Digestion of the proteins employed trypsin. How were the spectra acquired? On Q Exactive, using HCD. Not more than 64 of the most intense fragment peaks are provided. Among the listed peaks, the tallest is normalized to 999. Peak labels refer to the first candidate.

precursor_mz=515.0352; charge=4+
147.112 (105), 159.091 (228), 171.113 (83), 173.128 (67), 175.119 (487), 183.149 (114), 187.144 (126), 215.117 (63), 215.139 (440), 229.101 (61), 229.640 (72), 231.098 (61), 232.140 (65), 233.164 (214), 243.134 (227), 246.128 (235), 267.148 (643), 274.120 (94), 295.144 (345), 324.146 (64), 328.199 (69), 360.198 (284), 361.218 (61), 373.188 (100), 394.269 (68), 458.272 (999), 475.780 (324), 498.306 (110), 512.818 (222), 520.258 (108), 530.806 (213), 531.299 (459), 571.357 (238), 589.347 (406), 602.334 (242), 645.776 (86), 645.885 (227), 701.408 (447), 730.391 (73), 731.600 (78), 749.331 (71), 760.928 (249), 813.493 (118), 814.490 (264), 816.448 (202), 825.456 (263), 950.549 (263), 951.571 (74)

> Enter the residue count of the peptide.
Length: 16 residues.

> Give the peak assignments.
y1 175.119 | int TL-CO 187.144 | int TL 215.139 | y4++ 229.640 | int ET 231.098 | int LE 243.134 | a2 267.148 | b2 295.144 | y3 361.218 | y4 458.272 | y7++ 475.780 | y8-H2O++ 530.806 | y8-NH3++ 531.299 | y5 571.357 | y9++ 589.347 | y10++ 645.885 | y12++ 760.928 | y6 813.493 | y13-H2O++ 816.448 | y13++ 825.456 | y7 950.549

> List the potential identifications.
FFLEETLVQHK[+114.0429]LPSVR, probability 99%

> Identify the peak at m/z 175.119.
You are looking at y1 at m/z 175.119, which corresponds to the last residue (R), charge 1+.

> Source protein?
Opioid growth factor receptor (Ogfr, Q99PG2), residues 225 to 240.

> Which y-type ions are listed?
y1, y3, y4, y5, y6, y7, y9, y10, y12 and y13.